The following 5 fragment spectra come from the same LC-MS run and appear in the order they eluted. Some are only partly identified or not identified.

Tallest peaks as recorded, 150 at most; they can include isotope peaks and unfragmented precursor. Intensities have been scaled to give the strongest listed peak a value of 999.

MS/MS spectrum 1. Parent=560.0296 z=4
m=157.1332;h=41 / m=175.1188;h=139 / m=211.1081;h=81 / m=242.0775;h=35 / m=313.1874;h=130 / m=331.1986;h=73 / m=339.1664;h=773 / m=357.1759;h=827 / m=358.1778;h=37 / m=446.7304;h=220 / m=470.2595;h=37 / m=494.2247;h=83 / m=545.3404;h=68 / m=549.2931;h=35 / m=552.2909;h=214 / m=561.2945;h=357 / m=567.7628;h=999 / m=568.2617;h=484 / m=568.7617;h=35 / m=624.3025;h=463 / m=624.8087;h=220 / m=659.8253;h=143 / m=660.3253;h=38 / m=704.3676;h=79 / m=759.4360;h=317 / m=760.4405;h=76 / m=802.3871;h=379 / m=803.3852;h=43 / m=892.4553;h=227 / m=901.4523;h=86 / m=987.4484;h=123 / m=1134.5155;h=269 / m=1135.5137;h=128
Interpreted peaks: 175.1188 -> y_1, 358.1778 -> int IFN[Ammonia-loss], 494.2247 -> y_9++, 552.2909 -> b_11++, 567.7628 -> y_10++, 568.2617 -> y_10++ iso1, 568.7617 -> y_10++ iso2, 624.3025 -> y_11++, 624.8087 -> y_11++ iso1, 659.8253 -> y_12++, 660.3253 -> y_12++ iso1, 704.3676 -> y_6, 802.3871 -> b_8-H2O, 803.3852 -> b_8-H2O iso1, 901.4523 -> b_9-H2O, 987.4484 -> y_9, 1134.5155 -> y_10, 1135.5137 -> y_10 iso1
Call: EAPLHASNVAIFN[Ammonia-loss]GETNKADR
Match confidence: speculative

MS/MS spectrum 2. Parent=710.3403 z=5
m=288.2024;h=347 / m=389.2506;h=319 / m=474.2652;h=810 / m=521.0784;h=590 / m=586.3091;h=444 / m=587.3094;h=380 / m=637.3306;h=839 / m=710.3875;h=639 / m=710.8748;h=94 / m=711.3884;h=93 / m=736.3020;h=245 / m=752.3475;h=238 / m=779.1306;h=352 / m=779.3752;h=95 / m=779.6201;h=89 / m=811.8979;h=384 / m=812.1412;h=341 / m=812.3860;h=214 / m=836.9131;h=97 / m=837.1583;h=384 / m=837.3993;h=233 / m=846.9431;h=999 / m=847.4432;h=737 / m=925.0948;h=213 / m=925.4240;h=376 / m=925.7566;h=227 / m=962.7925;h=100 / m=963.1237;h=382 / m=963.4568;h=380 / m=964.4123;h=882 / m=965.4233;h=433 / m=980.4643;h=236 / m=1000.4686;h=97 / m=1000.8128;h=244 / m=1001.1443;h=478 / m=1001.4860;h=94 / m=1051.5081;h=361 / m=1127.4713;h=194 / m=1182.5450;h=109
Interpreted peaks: 288.2024 -> y_2, 474.2652 -> y_4, 637.3306 -> y_5, 752.3475 -> y_6, 925.0948 -> y_23+++, 925.4240 -> y_23+++ iso1, 925.7566 -> y_23+++ iso2, 962.7925 -> y_24+++, 963.1237 -> y_24+++ iso1, 963.4568 -> y_24+++ iso2, 980.4643 -> y_8, 1000.4686 -> y_25+++, 1051.5081 -> y_9, 1182.5450 -> y_10
Call: NSTMIIISHDRHFLNSVC[Carbamidomethyl]THMADLDYGELR as its M+2 isotope
Match confidence: tentative
Close rivals: NSTM[Oxidation]VIISHDRHFLNSVC[Carbamidomethyl]THMADLDYGELR [speculative]

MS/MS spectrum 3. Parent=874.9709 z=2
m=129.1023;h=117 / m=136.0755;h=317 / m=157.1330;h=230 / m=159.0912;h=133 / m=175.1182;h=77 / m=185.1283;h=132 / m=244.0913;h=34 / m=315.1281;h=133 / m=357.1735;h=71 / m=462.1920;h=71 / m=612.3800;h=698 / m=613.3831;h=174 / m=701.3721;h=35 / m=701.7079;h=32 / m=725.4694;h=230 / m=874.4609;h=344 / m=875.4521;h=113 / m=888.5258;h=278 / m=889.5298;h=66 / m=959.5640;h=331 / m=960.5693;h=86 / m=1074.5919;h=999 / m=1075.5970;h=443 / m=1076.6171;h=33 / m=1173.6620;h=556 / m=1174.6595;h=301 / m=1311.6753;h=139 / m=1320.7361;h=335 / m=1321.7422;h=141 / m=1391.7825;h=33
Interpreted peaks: 136.0755 -> imm. Y, 157.1330 -> a_2, 175.1182 -> y_1, 185.1283 -> b_2, 244.0913 -> int GDA, 357.1735 -> b_4, 612.3800 -> y_5, 613.3831 -> y_5 iso1, 725.4694 -> y_6, 888.5258 -> y_7, 889.5298 -> y_7 iso1, 959.5640 -> y_8, 960.5693 -> y_8 iso1, 1074.5919 -> y_9, 1075.5970 -> y_9 iso1, 1173.6620 -> y_10, 1174.6595 -> y_10 iso1, 1320.7361 -> y_11, 1321.7422 -> y_11 iso1, 1391.7825 -> y_12
Call: AIGDAFVDAYLPIVQR as its M+1 isotope
Match confidence: firm

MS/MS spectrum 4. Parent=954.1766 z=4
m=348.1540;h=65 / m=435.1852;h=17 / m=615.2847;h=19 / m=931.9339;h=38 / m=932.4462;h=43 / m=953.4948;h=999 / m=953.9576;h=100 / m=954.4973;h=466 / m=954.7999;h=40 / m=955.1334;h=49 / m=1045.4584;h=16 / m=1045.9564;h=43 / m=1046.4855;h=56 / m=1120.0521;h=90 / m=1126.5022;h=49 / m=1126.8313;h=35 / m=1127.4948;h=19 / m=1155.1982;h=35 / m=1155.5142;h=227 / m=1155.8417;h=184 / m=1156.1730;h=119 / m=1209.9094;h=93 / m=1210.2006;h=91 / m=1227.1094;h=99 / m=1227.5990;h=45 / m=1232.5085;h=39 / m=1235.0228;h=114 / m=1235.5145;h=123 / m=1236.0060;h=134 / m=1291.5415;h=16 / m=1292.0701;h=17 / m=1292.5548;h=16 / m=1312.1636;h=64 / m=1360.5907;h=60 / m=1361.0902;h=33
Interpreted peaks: 348.1540 -> b_3, 435.1852 -> b_4, 615.2847 -> b_11++, 1045.4584 -> y_17++, 1045.9564 -> y_17++ iso1, 1155.1982 -> y_29+++, 1232.5085 -> y_9, 1235.0228 -> y_20++, 1235.5145 -> y_20++ iso1, 1236.0060 -> y_20++ iso2, 1291.5415 -> y_21++
Call: SPYSMDANLLHISYEGGVLEDTWTEHEEDMWR as its M+3 isotope
Match confidence: tentative

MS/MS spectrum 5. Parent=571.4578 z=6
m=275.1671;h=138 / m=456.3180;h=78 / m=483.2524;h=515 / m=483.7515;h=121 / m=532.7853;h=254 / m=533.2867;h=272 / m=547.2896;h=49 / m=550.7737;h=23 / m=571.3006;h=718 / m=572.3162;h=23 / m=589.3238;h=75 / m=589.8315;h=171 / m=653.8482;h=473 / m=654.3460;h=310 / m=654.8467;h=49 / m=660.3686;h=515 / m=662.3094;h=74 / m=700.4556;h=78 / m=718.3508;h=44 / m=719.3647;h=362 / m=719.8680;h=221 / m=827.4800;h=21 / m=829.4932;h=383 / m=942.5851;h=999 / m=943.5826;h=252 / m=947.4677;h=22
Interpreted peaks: 275.1671 -> y_4++, 483.2524 -> y_8++, 483.7515 -> y_8++ iso1, 532.7853 -> y_9++, 533.2867 -> y_9++ iso1, 547.2896 -> b_5, 589.3238 -> y_10++, 653.8482 -> y_11++, 654.3460 -> y_11++ iso1, 654.8467 -> y_11++ iso2, 660.3686 -> b_6, 718.3508 -> y_6-NH3, 719.3647 -> y_12++, 719.8680 -> y_12++ iso1, 947.4677 -> y_16++
Call: GKDVFIIQPTC[Carbamidomethyl]APTNDNLMELVVMADAFRR as its M+2 isotope
Match confidence: good

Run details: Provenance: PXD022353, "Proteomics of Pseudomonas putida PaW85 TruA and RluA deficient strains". The origin of the sample is Pseudomonas putida KT2440. Recorded for this sample: strain: PaW85 (KT2440 isogenic); material: whole cells; genotype: truA deletion; medium: M9 glucose + casamino acids; time: mid-log phase. Peptides were generated by digestion with trypsin. The mass spectrometer used for acquisition was LTQ Orbitrap XL.